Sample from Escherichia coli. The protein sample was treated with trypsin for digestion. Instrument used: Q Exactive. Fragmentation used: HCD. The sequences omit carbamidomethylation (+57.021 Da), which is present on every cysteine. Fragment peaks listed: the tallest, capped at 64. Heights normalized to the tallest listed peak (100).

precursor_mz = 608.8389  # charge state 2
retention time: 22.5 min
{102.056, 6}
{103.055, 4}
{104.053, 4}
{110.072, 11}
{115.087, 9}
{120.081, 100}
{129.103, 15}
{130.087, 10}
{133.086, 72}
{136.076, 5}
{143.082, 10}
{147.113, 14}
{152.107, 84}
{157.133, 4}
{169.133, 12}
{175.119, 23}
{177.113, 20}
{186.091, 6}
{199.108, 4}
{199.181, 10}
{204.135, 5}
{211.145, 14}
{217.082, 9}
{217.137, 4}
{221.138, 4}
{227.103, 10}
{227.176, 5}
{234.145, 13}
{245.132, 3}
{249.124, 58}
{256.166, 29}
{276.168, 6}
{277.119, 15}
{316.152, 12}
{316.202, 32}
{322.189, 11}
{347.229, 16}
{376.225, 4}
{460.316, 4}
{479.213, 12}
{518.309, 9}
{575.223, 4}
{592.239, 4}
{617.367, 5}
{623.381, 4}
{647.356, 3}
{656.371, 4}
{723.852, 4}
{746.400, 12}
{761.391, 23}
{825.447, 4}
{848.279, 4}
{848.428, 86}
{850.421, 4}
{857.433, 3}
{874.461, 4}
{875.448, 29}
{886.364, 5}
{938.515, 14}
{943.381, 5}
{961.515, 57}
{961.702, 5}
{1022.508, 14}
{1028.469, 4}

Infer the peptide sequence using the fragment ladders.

The uncharged mass of the precursor at m/z 608.8389 (2+) is 1215.663 Da.

We read the y series from the C-terminus, starting from water plus a proton (19.018):
y1 175.119: +156.101 = R
y2 322.189: +147.070 = F
y? 518.309: +196.120 = a gap consistent with P + V
y? 647.356: +129.047 = E
y? 761.391: +114.035 = N
y? 848.428: +87.037 = S
y? 961.515: +113.087 = L/I
From: last y ion; to: whole peptide (MH+); difference: 255.16 = a gap consistent with R + V

b series, reading in from the N-terminus, initial value a proton (1.007):
b2 143.082: +142.075 = possibly A + A
b3 256.166: +113.084 = L/I

Partial sequence: <gap 142.075>LLSNE<gap 196.120>FR. I and L are not distinguished.

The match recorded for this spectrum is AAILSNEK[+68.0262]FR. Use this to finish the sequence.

AA weighs 142.074, for the gap of 142.075.
K[+68.0262] weighs 196.121, for the gap of 196.120.
The whole peptide comes to 1215.661 Da, against 1215.663 measured.

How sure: confident, 99%
Peak labels:
175.119	y1 +R
322.189	y2 +F
518.309	y3 +K[+68.0262]
647.356	y4 +E
761.391	y5 +N
848.428	y6 +S
961.515	y7 +L
143.082	b2 +AA
256.166	b3 +I
115.087	a2
102.056	imm E
120.081	imm F
Another precursor seems to contribute: FESEVYILSK (2+), giving y1 147.113, y2 234.145, b2 277.119, y3 347.229, y4 460.316, y5 623.381, y8 938.515